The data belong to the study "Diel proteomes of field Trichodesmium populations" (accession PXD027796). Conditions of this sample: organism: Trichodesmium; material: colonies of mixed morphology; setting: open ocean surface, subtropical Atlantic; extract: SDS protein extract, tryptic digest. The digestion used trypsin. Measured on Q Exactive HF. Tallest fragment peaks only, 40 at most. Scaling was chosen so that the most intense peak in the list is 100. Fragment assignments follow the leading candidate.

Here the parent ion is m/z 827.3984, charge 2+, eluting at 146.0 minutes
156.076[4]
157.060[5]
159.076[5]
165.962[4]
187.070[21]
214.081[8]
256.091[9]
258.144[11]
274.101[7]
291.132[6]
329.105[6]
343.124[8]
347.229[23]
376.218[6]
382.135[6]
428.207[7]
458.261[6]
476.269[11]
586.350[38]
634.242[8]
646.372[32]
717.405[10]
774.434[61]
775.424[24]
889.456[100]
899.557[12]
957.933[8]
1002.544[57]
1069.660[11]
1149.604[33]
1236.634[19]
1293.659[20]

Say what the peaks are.
| m/z | ion |
|---|---|
| 347.229 | y3 |
| 476.269 | y4 |
| 646.372 | y6 |
| 717.405 | y7 |
| 774.434 | y8 |
| 889.456 | y9 |
| 1002.544 | y10 |
| 1149.604 | y11 |
| 1236.634 | y12 |
| 1293.659 | y13 |
| 187.070 | b2 |
| 274.101 | b3 |
| 458.261 | y4-H2O |
| 256.091 | b3-H2O |
| 343.124 | b4-H2O |
| 634.242 | b7-H2O |
| 159.076 | a2 |

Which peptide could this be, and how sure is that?
ADSSGSFIDGAGLESLK
Posterior probability: 0.99